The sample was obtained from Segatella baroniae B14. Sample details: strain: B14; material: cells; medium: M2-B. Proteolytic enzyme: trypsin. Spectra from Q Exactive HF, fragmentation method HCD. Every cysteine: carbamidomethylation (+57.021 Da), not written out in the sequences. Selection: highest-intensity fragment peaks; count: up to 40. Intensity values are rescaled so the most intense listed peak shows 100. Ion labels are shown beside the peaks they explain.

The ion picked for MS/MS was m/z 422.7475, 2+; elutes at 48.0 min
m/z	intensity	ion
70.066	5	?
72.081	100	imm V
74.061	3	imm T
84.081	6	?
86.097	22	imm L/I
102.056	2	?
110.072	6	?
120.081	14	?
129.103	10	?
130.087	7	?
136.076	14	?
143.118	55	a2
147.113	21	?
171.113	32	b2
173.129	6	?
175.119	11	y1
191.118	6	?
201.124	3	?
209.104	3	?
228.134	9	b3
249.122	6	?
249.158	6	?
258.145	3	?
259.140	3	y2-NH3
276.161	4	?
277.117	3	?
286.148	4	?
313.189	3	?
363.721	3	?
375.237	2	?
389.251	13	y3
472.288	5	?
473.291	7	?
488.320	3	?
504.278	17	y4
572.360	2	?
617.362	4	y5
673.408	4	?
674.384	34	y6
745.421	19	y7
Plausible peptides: {"VAGLDITR": "high"}
Chemical formula: C36H65N11O12; Theoretical neutral mass: 843.4814 Da; Error: -1.1 ppm; Backbone bonds with an ion: 6 of 7; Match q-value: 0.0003; Protein's organism: Segatella baroniae; Observed mass: 843.480 Da; Residues whose order the peaks leave open: I6-T7